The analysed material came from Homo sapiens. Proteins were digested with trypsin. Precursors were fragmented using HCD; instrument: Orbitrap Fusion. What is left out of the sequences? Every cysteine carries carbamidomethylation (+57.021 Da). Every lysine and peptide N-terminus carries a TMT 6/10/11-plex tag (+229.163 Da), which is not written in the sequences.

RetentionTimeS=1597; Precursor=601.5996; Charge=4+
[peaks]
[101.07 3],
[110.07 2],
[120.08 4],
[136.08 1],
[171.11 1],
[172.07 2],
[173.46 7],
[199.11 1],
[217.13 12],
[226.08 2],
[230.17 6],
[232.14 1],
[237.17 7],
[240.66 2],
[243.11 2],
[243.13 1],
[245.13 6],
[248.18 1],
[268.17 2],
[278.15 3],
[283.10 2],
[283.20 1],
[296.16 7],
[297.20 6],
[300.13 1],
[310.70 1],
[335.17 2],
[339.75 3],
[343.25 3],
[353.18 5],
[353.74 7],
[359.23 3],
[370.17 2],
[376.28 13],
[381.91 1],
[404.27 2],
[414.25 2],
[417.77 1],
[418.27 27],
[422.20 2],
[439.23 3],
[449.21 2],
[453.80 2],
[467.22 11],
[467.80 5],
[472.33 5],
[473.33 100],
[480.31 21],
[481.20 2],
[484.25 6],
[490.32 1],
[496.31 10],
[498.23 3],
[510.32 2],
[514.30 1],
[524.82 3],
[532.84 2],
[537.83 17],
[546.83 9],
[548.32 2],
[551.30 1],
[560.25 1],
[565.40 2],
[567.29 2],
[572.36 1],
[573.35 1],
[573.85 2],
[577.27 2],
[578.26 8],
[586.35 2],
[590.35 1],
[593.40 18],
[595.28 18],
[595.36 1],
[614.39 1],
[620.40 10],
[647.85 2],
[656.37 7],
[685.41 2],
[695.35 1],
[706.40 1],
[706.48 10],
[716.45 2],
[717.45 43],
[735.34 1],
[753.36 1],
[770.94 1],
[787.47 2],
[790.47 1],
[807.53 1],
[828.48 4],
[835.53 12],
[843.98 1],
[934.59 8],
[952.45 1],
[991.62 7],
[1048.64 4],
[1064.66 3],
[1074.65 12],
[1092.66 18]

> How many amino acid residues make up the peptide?
A total of 18 residues.

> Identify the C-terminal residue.
Lysine, symbol K.

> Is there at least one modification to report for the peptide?
Nope.

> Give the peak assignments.
376.28 = y1 +K, 473.33 = y2 +P, 237.17 = y2^2, 620.40 = y3 +F, 310.70 = y3^2, 717.45 = y4 +P, 359.23 = y4^2, 656.37 = y10^2, 343.25 = b1 +L, 480.31 = b2 +H, 240.66 = b2^2, 593.40 = b3 +I, 297.20 = b3^2, 706.48 = b4 +I, 353.74 = b4^2, 835.53 = b5 +E, 418.27 = b5^2, 934.59 = b6 +V, 467.80 = b6^2, 991.62 = b7 +G, 496.31 = b7^2, 1092.66 = b8 +T, 546.83 = b8^2, 595.36 = b9^2 +P, 843.98 = b14^2, 828.48 = y5-NH3, 647.85 = y10-NH3^2, 1074.65 = b8-H2O, 537.83 = b8-H2O^2, 586.35 = b9-H2O^2, 685.41 = b11-H2O^2, 770.94 = b13-H2O^2, 565.40 = a3, 807.53 = a5, 1064.66 = a8, 171.11 = TP-CO internal, 172.07 = GN internal, 199.11 = TP internal, 217.13 = PF-CO internal, 243.11 = NQ internal, 243.13 = IE internal, 245.13 = PF internal, 278.15 = TPP-H2O internal, 296.16 = TPP internal, 300.13 = GNQ internal, 353.18 = GTPP internal, 370.17 = PTGN internal, 467.22 = PPTGN internal, 498.23 = PTGNQ internal, 595.28 = PPTGNQ internal, 101.07 = Q immonium, 110.07 = H immonium, 120.08 = F immonium, 230.17 = tag ion

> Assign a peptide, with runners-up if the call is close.
1. LHIIEVGTPPTGNQPFPK (99%)